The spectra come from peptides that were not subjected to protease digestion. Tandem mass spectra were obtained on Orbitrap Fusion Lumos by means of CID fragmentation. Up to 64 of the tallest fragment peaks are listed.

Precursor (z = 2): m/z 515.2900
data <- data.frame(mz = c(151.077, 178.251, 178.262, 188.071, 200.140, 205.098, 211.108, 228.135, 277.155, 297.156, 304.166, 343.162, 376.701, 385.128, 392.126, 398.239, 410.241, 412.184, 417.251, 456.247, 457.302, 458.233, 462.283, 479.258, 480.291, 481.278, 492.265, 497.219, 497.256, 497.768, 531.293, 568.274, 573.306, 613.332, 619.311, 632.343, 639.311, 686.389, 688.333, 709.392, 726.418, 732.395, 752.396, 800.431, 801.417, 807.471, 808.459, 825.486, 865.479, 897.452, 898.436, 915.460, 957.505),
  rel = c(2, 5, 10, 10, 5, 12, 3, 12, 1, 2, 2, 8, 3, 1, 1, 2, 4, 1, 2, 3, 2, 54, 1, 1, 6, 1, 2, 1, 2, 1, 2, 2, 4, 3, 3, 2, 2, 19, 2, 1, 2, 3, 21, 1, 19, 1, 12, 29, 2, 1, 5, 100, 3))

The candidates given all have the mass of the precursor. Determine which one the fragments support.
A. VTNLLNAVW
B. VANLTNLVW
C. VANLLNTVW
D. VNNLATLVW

Which one? B, VANLTNLVW. Ion matches (b and y): 4 for A, 9 for B, 6 for C and 6 for D.

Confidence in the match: 0.99
Identified fragments:
y1 +W: 205.098
y2 +V: 304.166
y3 +L: 417.251
y4 +N: 531.293
y5 +T: 632.343
b4: 398.239
b6 +TN: 613.332
b7 +L: 726.418
b8 +V: 825.486
b5-H2O: 481.278
b7-NH3: 709.392
b8-H2O: 807.471
b8-NH3: 808.459